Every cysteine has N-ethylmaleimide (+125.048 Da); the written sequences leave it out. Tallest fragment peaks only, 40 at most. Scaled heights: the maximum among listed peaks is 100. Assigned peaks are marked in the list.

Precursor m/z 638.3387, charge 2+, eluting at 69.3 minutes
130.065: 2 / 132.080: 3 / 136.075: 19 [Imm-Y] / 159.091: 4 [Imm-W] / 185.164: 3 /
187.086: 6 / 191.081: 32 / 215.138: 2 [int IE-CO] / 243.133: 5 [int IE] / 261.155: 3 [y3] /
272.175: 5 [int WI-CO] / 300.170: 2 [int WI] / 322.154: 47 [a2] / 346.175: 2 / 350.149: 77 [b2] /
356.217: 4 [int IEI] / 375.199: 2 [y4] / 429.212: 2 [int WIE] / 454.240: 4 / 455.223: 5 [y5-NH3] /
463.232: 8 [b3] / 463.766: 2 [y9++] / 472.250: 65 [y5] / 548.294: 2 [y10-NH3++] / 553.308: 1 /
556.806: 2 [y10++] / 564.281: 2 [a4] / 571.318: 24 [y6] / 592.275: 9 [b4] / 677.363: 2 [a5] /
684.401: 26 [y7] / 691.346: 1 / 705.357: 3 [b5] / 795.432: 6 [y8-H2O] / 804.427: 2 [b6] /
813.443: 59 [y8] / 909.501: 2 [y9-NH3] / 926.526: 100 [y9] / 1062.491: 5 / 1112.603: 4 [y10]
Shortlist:
#1 YWIEIVPNGGK (confident)
Modifications: none | Cleavages seen: 8 of 10

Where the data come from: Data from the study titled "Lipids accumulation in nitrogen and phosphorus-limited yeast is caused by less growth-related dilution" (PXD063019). The study covers Yarrowia lipolytica and Rhodotorula toruloides. Sample details: strain: IFO0880; material: cells; method: label-free data-dependent acquisition, Orbitrap Fusion Lumos. Digested with trypsin. Ions fragmented via HCD.